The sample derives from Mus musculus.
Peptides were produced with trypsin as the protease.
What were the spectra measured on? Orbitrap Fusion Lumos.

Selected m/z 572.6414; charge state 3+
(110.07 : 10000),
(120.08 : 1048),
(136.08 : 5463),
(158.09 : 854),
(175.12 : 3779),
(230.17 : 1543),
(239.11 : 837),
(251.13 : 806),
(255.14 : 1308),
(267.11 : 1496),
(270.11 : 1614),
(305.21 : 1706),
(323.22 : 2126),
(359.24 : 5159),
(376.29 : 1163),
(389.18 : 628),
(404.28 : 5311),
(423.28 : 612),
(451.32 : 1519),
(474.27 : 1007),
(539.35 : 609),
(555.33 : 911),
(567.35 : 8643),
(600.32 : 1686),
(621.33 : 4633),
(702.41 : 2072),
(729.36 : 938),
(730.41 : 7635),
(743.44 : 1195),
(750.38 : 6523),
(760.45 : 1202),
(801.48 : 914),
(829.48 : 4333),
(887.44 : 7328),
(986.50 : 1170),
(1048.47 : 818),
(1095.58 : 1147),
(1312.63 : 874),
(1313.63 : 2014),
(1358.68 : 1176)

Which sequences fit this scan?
{"(tmtpro)-VYYVHEFDALR": 0.99}

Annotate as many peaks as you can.
- 110.07: Imm-H
- 120.08: Imm-F
- 136.08: Imm-Y
- 158.09: y1-NH3
- 175.12: y1
- 239.11: internal HE-CO
- 267.11: internal HE
- 305.21: cleaved tag
- 359.24: y3
- 376.29: a1
- 404.28: b1
- 474.27: y4
- 539.35: a2
- 567.35: b2
- 621.33: y5
- 702.41: a3
- 730.41: b3
- 750.38: y6
- 801.48: a4
- 829.48: b4
- 887.44: y7
- 986.50: y8
- 1095.58: b6
- 1312.63: y10

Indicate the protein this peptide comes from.
Collagen alpha-6(VI) chain (Col6a6, Q8C6K9), residues 589 to 599.

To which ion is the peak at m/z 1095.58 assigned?
At m/z 1095.58: b6, corresponding to the first 6 residues (VYYVHE), charge 1+.

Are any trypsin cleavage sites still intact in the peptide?
No, none.